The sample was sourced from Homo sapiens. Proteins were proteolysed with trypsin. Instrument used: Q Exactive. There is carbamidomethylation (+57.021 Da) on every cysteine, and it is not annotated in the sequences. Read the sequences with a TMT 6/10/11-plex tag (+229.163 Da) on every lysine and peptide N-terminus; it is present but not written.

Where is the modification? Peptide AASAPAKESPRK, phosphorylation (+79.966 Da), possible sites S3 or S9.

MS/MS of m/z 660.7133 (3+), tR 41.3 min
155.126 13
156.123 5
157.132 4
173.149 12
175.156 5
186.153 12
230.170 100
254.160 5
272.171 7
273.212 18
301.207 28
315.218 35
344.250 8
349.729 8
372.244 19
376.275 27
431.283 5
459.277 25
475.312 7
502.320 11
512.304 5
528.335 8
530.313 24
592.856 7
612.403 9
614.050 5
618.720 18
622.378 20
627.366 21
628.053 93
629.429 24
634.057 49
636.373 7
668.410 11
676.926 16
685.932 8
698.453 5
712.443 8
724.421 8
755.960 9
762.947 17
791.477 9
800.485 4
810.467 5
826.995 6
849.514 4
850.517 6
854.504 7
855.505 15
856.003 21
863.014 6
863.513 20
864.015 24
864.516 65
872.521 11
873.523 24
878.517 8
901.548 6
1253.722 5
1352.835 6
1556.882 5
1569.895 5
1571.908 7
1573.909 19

The modification lies on S9, hence AASAPAKES(ph)PRK. b3 at 459.277, b7^2 at 528.335 and b4 at 530.313 will fit S9 but will not fit S3.

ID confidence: 99%
Annotated peaks: y1 at 376.275, y3 at 629.429, y3^2 at 315.218, b1 at 301.207, b2 at 372.244, b3 at 459.277, b4 at 530.313, b5 at 627.366, b7^2 at 528.335, b8^2 at 592.856, y3-17 at 612.403, y4-98 at 698.453, y4-98^2 at 349.729, y8-98 at 1352.835, y8-98^2 at 676.926, y9-98^2 at 712.443, y10-98^2 at 755.960, y11-98^2 at 791.477, b4-18 at 512.304, b9-98 at 1253.722, a1 at 273.212, a2 at 344.250, a3 at 431.283, a4 at 502.320, precursor-98^3 at 628.053, int PR at 254.160, tag ion at 230.170